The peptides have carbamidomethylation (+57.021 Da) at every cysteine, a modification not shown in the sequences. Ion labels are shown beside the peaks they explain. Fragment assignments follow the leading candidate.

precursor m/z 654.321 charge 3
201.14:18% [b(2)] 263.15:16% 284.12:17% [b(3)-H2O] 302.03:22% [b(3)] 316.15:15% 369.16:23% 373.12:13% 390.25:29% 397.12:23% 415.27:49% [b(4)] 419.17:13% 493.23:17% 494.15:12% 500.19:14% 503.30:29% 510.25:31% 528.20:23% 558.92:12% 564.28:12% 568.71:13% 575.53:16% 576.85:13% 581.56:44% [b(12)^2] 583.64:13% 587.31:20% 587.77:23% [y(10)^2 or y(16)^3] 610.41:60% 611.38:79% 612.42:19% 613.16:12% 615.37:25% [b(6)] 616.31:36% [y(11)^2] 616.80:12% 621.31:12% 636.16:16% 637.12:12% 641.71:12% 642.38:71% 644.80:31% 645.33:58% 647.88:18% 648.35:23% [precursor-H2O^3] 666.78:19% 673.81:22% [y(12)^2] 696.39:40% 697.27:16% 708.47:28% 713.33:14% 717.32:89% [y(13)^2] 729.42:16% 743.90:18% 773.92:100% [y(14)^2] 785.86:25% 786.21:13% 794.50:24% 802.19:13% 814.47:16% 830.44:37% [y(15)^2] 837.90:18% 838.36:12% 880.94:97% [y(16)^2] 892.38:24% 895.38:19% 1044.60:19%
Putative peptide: AETLLSDGTADSLLFDHR (0.90)
Modified residues: none | Formula: C84H133N23O31 | Theoretical neutral mass: 1959.9538 Da | Intensity explained: 35% | Organism: Prymnesium parvum | Observed mass: 1959.941 Da | Order taken from the database: A1-E2, G8-S12, L13-R18

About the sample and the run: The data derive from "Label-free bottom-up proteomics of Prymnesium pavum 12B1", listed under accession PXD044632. This one is from Prymnesium parvum. Cleavage enzyme: trypsin. Run on Orbitrap Fusion, fragmented with CID. The fragment scans are low resolution (about ±0.5 m/z).